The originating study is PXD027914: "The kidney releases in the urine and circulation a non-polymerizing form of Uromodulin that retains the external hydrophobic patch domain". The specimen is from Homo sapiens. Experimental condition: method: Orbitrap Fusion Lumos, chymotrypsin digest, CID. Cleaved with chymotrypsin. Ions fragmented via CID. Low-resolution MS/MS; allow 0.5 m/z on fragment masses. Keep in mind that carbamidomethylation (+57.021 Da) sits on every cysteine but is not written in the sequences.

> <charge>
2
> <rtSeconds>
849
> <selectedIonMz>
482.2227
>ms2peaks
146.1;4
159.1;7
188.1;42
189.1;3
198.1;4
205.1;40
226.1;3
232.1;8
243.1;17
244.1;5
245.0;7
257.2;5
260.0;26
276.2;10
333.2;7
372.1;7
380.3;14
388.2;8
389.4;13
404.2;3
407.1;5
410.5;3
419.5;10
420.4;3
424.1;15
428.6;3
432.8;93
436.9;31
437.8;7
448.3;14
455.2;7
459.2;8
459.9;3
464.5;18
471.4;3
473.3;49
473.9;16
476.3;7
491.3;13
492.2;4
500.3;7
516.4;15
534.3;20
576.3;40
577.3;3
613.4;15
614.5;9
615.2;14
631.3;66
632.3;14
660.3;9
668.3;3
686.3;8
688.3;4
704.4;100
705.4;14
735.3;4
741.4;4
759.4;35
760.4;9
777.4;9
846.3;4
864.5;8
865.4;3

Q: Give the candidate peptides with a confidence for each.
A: VCQKDGAW, probability 99%

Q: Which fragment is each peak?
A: 704.4: y6, 432.8: y7(2+), 631.3: b5, 473.3: precursor-H2O(2+), 205.1: y1, 576.3: y5, 759.4: b7, 260.0: b2, 243.1: b2-NH3, 516.4: b4, 705.4: y6 13C, 448.3: y4, 632.3: b5 13C, 380.3: b7(2+), 276.2: y2, 760.4: b7 13C, 660.3: a6, 864.5: y7, 232.1: a2, 686.3: y6-H2O, 388.2: b3, 333.2: y3, 159.1: W immonium, 688.3: b6, 741.4: b7-H2O, 846.3: y7-H2O, 865.4: y7 13C, 577.3: y5 13C